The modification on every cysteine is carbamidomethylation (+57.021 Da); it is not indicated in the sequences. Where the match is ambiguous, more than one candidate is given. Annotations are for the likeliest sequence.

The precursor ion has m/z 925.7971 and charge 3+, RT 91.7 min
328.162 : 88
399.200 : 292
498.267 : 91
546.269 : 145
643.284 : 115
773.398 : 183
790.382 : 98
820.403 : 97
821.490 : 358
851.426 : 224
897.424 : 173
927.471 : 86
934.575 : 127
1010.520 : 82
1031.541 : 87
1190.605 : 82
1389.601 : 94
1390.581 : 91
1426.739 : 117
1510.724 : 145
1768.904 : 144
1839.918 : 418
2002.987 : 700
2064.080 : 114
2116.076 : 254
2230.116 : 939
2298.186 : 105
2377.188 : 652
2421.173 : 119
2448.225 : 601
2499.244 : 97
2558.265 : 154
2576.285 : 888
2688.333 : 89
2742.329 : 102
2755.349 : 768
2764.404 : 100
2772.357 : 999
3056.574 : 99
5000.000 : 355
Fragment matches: {"897.424": "y7", "1426.739": "y11", "1768.904": "y14", "1839.918": "y15", "2002.987": "y16", "2116.076": "y17", "2230.116": "y18", "2377.188": "y19", "2448.225": "y20", "2576.285": "y21", "328.162": "b3", "399.200": "b4", "546.269": "b5", "773.398": "b7", "2558.265": "y21-H2O", "643.284": "b6-NH3"}
Possible identities:
- AQQAFNLYANLDYLRPYFDVEPK	very likely
Modifications: none
Molecular formula: C130H187N31O37
Calculated monoisotopic mass: 2774.3704 Da
Mass error: -0.3 ppm
Bonds covered: 10 of 22
Measured neutral mass: 2774.369 Da
Order not shown by the fragments: A1-Q2, N10-D12, Y13-P16, Y17-K23

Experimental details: The sample was sourced from Adineta vaga. The sample: material: whole animal soluble protein extract. Digest: trypsin. For these measurements the instrument was timsTOF Pro.